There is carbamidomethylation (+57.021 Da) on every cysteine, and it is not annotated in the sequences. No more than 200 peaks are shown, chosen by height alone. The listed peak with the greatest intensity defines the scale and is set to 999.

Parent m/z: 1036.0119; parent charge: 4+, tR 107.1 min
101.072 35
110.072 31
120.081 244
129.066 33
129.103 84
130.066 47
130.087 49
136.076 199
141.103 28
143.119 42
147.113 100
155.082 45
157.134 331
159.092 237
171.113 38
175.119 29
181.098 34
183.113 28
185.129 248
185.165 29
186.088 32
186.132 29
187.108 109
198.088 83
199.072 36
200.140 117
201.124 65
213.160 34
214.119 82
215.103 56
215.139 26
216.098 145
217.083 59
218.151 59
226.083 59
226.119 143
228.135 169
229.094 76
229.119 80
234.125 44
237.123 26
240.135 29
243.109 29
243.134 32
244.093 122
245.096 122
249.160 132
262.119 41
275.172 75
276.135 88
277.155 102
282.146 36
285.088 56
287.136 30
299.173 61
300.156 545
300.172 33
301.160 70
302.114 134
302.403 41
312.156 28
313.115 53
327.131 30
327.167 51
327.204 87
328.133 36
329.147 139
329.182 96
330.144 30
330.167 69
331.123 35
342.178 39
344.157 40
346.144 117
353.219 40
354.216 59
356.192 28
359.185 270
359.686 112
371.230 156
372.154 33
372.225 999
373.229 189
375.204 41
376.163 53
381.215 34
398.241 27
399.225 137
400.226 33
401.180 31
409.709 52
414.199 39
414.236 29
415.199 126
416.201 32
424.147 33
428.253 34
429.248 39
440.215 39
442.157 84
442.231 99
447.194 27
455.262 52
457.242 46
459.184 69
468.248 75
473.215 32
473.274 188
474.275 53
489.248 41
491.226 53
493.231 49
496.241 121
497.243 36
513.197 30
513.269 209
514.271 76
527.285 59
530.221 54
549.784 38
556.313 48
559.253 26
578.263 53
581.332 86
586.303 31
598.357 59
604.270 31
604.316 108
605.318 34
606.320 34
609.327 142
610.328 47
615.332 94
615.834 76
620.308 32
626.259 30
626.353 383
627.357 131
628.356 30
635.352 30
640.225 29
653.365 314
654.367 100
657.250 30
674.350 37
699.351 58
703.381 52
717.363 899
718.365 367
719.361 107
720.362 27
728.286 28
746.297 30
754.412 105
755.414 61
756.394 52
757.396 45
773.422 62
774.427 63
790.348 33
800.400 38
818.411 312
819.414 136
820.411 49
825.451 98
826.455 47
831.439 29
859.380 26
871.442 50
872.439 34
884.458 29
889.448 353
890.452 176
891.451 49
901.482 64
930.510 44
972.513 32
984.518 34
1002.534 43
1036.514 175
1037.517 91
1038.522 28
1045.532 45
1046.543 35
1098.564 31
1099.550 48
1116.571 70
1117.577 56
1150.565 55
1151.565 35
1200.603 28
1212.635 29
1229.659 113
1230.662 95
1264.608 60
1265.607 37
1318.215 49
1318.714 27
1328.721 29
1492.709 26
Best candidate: ALDVNIFQTNLVASGANESEIYIWDLNNFATPM(ox)TPGAK
Confidence in the match: firm, 99%
Next best: -
Modifications: oxidation on M33
Calculated monoisotopic mass: 4140.0150 Da
Precursor error: +0.8 ppm
Explained intensity: 84%
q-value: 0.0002
Fragment assignments: 372.225 y(4), 717.363 y(7), 300.156 b(3), 626.353 b(6), 718.365 y(7)+i, 889.448 y(9), 157.134 a(2), 653.365 y(7)-CH4SO, 818.411 y(8), 359.185 y(7)(2+), 185.129 b(2), 120.081 imm(F), 159.092 imm(W), 513.269 b(5), 136.076 imm(Y), 373.229 y(4)+i, 473.274 y(5), 890.452 y(9)+i, 228.135 y(5)-H2O(2+), 371.230 a(4), 216.098 int(TN), 226.119 int(PGA), 609.327 b(6)-NH3, 329.147 int(DVN), 399.225 b(4), 819.414 y(8)+i, 302.114 int(WD), 249.160 int(IY-CO), 627.357 b(6)+i, 415.199 int(IWD), 245.096 int(PM(ox)), 244.093 int(NE), 496.241 b(5)-NH3, 200.140 y(2)-H2O, 346.144 int(TPM(ox)), 1229.659 b(11), 359.686 y(7)(2+)+i, 187.108 int(DV-CO), 754.412 y(8)-CH4SO, 277.155 int(IY), 654.367 y(7)-CH4SO+i, 147.113 y(1), 442.231 int(LDVN), 825.451 y(9)-CH4SO, 329.182 int(TNL), 1230.662 b(11)+i, 276.135 int(FQ), 327.204 int(VNI), 129.103 y(1)-H2O, 198.088 int(TN-H2O), 214.119 int(VN), 229.119 int(LD), 229.094 int(NN), 514.271 b(5)+i, 275.172 y(3), 301.160 b(3)+i, 1116.571 b(10), 330.167 int(SEI), 201.124 y(2)-NH3, 901.482 b(8), 773.422 b(7), 755.414 y(8)-CH4SO+i, 1264.608 y(12), 218.151 y(2), 354.216 y(4)-H2O, 226.083 int(NE-H2O), 217.083 int(ES), 598.357 a(6), 699.351 y(7)-H2O, 215.103 int(DV), 1117.577 b(10)+i, 1150.565 y(11), 491.226 int(FQTN), 474.275 int(VNIF), 376.163 int(NNF), 578.263 int(YIWD), 756.394 b(7)-NH3, 455.262 y(5)-H2O, 409.709 y(8)(2+), 327.167 int(TPGA), 871.442 y(9)-H2O, 493.231 int(SEIY), 130.087 y(1)-NH3, 820.411 y(8)+2i, 891.451 y(9)+2i, 1099.550 b(10)-NH3, 556.313 y(6)-CH4SO, 826.455 y(9)-CH4SO+i, 610.328 b(6)-NH3+i, 457.242 int(QTNL), 757.396 b(7)-NH3+i, 155.082 int(PG), 234.125 int(NF-CO), 1002.534 b(9), 143.119 int(VA-CO), 375.204 int(NIF), 262.119 int(NF), 489.248 int(LNNF), 344.157 int(QTN), 342.178 int(LNN), 800.400 y(8)-H2O, 171.113 int(VA), 1265.607 y(12)+i, 199.072 int(ES-H2O), 328.133 int(TPM(ox)-H2O), 497.243 b(5)-NH3+i, 282.146 b(3)-H2O, 101.072 imm(Q), 1151.565 y(11)+i, 381.215 b(4)-H2O, 428.253 int(TNLV), 213.160 int(LV), 984.518 b(9)-H2O, 872.439 y(9)-H2O+i, 372.154 int(GANE), 300.172 int(IW), 129.066 int(GA), 400.226 b(4)+i, 972.513 y(10)-CH4SO, 243.134 int(EI), 416.201 int(IWD)+i, 620.308 y(6), 186.088 int(AN), 1098.564 b(10)-H2O, 287.136 int(ASGA), 628.356 b(6)+2i, 330.144 int(SGAN), 185.165 int(LV-CO), 186.132 b(2)+i, 1328.721 b(12), 884.458 b(8)-NH3, 243.109 int(GAN), 1212.635 b(11)-NH3, 1200.603 y(12)-CH4SO, 312.156 int(SEI-H2O), 447.194 int(TPM(ox)T), 398.241 int(NLVA), 1492.709 y(14), 215.139 int(EI-CO)

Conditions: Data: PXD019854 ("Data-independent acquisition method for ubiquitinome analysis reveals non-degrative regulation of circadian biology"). Species sampled: Homo sapiens. Sample details: strain: U2OS; material: cells; treatment: MG132 (proteasome inhibitor); dose: 10 µM; time: 4 h; medium: DMEM with 10% fetal bovine serum; extract: diGly (K-ε-GG) antibody enrichment; fraction: pool P1. Enzymatic digestion was performed using trypsin. Data were collected with HCD fragmentation on Q Exactive.